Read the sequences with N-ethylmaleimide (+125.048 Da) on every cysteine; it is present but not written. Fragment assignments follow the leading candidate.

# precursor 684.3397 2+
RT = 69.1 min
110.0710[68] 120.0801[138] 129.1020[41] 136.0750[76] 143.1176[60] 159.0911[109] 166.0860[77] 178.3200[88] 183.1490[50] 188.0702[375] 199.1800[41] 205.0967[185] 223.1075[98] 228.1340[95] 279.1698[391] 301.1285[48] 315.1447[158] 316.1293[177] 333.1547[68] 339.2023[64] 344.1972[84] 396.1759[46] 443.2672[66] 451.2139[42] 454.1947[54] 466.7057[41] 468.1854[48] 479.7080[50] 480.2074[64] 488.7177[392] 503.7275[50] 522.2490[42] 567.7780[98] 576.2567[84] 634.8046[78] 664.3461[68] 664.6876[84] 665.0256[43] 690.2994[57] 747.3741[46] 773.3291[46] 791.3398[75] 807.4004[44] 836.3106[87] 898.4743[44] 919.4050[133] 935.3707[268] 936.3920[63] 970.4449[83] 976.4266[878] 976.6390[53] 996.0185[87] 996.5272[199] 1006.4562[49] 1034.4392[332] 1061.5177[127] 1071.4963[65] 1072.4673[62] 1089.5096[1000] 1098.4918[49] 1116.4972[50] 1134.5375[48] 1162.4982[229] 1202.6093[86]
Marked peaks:
  166.09 y1
  279.17 y2
  301.13 b2
  576.26 b4
  690.30 b5
  791.34 b6
  396.18 b6^2
  919.41 b7
  976.43 b8
  488.72 b8^2
  1089.51 b9
  773.33 b6-H2O
  479.71 b8-H2O^2
  480.21 b8-NH3^2
  1071.50 b9-H2O
  1061.52 a9
  110.07 immonium H
  120.08 immonium F
  136.08 immonium Y
Peptide call: HYFQNTQGIIF
How sure: confident, 99%
Modified residues: none | Molecular formula: C65H90N16O17 | Calculated mass: 1366.6670 Da | Bond coverage: 8 of 10 | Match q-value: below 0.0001 | Peptide ends: one end was not made by the enzyme | Order not shown by the fragments: H1-Y2, F3-Q4

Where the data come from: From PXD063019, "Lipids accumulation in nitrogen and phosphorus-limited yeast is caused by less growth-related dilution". The study's record names Yarrowia lipolytica and Rhodotorula toruloides. Recorded for this sample: strain: IFO0880; material: cells; method: label-free data-dependent acquisition, Orbitrap Fusion Lumos. Digestion protease: trypsin. Fragmentation used: HCD.